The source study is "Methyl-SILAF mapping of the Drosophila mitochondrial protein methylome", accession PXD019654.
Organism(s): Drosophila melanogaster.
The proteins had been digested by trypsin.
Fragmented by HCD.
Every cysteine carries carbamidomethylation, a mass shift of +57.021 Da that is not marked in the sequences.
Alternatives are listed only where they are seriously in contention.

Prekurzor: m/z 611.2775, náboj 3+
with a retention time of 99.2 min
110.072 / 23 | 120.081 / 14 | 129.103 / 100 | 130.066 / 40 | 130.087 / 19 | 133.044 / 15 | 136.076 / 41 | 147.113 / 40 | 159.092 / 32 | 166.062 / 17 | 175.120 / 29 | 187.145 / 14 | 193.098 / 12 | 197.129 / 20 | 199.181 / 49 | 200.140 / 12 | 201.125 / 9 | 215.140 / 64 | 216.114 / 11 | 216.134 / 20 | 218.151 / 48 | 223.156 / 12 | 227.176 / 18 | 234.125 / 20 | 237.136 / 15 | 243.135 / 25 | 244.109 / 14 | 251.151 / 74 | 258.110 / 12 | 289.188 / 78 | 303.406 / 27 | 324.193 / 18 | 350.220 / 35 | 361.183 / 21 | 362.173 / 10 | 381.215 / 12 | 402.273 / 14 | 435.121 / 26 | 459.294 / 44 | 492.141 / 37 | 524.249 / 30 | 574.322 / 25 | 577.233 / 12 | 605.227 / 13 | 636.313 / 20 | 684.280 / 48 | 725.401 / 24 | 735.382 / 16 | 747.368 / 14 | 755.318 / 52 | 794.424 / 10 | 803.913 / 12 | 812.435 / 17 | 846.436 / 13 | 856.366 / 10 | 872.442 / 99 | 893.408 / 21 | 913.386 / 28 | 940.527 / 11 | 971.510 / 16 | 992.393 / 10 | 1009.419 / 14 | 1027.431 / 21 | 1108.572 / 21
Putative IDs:
  EIVGYGWNGTACYADR (99%)
Modifications: only the fixed ones; Precursor error: +6.1 ppm; Explained intensity: 27%; Bonds covered: 9 of 15; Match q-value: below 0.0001; From protein: Cytochrome c oxidase subunit 4 (COX4, Q9VIQ8); Location: 40-55; Taxon: Drosophila melanogaster; Neutral mass: 1830.811 Da; Order not shown by the fragments: E1-I2, V3-W7, A14-D15
Peaks accounted for: 175.12 y1, 361.18 y3, 524.25 y4, 684.28 y5, 755.32 y6, 856.37 y7, 913.39 y8, 1027.43 y9, 243.14 b2, 1009.42 y9-H2O, 324.19 b3-H2O, 381.22 b4-H2O, 215.14 a2, 133.04 imm C(cam), 136.08 imm Y, 159.09 imm W